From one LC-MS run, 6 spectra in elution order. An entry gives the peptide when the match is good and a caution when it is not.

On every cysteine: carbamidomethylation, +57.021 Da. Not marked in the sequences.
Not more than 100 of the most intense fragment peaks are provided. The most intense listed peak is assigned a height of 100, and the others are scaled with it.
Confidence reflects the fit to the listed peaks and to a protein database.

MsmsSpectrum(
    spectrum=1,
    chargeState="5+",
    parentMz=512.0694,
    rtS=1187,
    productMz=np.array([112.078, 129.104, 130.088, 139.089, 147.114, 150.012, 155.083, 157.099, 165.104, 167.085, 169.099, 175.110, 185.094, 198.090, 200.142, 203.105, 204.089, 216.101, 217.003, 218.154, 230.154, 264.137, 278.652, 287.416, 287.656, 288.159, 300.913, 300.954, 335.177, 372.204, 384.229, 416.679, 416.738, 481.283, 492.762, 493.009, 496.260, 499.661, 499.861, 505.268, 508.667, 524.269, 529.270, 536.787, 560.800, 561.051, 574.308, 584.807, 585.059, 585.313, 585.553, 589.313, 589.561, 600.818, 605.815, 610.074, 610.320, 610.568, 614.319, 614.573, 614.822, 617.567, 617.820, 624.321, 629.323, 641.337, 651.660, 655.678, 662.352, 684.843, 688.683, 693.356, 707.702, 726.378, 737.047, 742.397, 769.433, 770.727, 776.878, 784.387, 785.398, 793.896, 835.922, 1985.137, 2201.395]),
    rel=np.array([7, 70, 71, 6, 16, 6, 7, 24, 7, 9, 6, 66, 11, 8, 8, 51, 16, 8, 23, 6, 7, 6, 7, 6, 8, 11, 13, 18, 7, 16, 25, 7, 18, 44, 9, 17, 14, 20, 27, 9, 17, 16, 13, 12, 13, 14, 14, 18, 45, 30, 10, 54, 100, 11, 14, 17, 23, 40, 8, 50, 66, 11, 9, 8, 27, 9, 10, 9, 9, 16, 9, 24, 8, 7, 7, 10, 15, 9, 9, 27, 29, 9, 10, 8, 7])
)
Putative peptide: no reliable match

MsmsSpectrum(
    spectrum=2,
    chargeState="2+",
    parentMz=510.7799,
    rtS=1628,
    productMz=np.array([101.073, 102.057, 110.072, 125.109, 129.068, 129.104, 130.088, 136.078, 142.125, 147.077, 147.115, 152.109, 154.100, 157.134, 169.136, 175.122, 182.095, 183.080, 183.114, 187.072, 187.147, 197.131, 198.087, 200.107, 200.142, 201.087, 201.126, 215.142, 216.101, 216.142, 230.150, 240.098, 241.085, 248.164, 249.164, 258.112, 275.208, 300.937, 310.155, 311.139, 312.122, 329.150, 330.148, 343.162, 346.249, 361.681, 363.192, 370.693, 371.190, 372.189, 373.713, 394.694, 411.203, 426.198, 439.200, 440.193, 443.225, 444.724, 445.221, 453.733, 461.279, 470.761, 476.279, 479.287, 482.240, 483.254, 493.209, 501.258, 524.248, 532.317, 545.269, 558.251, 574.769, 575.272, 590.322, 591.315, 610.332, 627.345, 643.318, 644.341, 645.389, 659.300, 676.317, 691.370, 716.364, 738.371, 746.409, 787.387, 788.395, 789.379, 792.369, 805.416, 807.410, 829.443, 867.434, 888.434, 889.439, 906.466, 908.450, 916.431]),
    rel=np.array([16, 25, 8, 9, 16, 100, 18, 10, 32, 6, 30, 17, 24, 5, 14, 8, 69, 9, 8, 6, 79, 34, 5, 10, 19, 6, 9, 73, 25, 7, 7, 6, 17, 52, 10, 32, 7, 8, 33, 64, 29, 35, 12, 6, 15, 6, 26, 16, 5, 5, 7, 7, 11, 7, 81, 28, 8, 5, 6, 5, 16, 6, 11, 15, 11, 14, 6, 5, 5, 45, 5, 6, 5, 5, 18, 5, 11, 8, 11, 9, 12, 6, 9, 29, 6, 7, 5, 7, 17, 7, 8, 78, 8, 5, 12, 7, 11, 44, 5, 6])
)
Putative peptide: unknown

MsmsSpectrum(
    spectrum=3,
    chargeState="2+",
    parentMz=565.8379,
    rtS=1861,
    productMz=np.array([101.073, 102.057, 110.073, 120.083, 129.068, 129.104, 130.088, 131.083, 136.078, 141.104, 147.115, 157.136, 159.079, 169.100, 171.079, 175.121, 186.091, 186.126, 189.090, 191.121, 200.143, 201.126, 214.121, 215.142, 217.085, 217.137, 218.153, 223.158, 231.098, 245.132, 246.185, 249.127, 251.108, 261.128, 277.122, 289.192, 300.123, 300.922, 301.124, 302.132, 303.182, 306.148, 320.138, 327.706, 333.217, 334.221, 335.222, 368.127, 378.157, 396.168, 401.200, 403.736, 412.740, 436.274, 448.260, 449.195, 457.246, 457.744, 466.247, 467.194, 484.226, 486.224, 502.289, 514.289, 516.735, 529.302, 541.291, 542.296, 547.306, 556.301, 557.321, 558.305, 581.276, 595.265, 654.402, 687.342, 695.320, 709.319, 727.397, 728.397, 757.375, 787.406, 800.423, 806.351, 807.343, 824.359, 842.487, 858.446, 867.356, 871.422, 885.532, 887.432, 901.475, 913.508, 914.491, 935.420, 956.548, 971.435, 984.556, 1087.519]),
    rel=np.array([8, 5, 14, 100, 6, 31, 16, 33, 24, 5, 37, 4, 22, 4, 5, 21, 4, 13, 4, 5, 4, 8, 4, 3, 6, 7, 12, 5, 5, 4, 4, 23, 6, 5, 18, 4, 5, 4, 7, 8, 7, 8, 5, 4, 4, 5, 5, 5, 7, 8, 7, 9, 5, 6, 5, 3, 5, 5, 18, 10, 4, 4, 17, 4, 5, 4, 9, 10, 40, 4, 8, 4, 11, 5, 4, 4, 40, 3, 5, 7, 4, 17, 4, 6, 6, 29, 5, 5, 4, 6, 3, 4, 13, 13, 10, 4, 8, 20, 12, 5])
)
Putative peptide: RALELASTAAK - likely, 65%
Fragment ions:
ion	m/z
y1	147.115
y1-H2O	129.104
y1-NH3	130.088
b10	984.556
y2	218.153
parent-NH3²⁺	557.321
y2-NH3	201.126
y10-H2O	956.548
imm E	102.057
b9-H2O²⁺	448.260
b8-H2O²⁺	412.740
b8	842.487
b6²⁺	327.706
b6	654.402
y3	289.192
y2-H2O	200.143
Likely co-fragmented peptide: SAFENDYQR, 2+, precursor 565.26. Ions: b2 159.079, y1 175.121, y2 303.182, b3 306.148, y3 466.247, y4 581.276, y5 695.320, y7 971.435

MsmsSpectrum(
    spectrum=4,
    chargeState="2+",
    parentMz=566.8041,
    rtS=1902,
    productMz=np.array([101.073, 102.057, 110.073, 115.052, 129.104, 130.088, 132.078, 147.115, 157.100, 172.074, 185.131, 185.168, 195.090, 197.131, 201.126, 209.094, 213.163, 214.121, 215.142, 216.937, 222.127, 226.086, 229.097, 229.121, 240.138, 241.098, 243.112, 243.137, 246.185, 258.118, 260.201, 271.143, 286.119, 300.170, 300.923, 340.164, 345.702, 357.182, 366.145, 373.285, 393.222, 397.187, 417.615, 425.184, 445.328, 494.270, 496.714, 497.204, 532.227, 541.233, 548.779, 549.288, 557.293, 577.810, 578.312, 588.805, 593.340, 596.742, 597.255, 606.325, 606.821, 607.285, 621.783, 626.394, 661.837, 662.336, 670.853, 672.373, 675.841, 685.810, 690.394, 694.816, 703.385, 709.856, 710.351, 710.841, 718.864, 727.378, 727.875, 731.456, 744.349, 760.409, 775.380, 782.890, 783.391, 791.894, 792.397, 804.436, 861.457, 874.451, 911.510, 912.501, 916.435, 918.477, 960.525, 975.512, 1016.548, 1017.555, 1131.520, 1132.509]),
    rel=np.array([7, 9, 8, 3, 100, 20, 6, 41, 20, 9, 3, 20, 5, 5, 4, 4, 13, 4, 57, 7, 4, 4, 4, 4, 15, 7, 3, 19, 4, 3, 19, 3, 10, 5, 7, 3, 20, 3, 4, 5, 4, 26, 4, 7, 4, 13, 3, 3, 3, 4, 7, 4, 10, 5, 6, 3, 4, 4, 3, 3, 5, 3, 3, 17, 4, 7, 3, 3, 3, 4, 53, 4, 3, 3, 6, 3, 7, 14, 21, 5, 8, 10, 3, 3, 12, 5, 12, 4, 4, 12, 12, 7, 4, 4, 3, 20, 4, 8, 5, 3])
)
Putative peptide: GVGGGNPVTM[+15.9949]VK selected as M+1 - very likely, 90%
Intensity explained: 42%
Fragment ions:
ion	m/z
a2	129.104
y6	690.394
y1	147.115
y10	975.512
y1-NH3	130.088
y6²⁺	345.702
b2	157.100
y6-CH4SO	626.394
y4	494.270
y10-CH4SO	911.510
parent-H2O²⁺	557.293
int. GGGN	286.119
int. GGG	172.074
b6-NH3	425.184
y8	861.457
int. GGN	229.097
y5	593.340
y9	918.477
y2	246.185
y7	804.436
b3	214.121
y3	393.222
b4	271.143
Likely co-fragmented peptide: VLVEQSQATHAEMEK, 3+, precursor 567.29. Ions: b2 213.163, y5 607.285, y6 744.349, y8 916.435, y10 1131.520

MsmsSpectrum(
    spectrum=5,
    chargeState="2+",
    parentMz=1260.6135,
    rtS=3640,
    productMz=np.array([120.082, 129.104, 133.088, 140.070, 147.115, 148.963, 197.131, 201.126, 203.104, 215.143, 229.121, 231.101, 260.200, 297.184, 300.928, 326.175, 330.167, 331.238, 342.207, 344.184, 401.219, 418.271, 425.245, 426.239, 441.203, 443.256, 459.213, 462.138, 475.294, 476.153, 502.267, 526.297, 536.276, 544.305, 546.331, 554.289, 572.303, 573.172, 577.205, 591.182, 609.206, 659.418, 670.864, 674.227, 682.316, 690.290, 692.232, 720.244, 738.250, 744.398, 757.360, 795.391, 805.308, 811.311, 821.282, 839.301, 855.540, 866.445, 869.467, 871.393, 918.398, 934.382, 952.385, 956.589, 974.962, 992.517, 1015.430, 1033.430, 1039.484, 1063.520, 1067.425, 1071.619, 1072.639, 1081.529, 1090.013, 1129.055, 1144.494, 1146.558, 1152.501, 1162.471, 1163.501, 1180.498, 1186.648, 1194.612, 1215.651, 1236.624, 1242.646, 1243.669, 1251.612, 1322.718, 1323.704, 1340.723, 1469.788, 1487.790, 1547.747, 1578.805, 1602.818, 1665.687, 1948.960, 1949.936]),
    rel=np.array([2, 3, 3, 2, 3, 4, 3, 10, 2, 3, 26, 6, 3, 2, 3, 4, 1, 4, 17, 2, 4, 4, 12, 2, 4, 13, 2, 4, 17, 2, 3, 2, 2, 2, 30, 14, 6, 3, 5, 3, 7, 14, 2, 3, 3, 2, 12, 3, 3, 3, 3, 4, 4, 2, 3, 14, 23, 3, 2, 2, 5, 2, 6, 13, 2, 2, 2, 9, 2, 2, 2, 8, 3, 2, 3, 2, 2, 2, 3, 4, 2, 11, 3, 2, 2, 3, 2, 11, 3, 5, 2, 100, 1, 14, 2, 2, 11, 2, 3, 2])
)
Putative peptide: no confident match

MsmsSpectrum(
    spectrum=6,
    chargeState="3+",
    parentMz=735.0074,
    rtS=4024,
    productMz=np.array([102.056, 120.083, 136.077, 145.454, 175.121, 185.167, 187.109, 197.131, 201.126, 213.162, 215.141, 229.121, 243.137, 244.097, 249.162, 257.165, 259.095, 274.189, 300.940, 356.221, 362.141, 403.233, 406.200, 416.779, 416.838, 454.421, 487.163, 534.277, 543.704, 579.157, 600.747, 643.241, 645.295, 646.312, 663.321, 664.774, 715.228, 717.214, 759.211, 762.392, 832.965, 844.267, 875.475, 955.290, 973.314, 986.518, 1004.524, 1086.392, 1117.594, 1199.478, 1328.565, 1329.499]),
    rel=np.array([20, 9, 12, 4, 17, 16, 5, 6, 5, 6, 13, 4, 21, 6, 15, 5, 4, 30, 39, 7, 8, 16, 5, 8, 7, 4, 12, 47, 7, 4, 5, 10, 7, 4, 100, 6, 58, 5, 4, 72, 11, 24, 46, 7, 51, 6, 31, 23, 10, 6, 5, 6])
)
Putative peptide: unknown

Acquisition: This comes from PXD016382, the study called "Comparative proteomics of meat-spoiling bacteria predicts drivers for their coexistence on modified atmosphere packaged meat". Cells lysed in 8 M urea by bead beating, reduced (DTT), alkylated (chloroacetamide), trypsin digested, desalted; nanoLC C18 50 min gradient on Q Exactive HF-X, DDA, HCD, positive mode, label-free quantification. enzyme=trypsin. MS2 spectra: HCD, acquired on Q Exactive HF-X.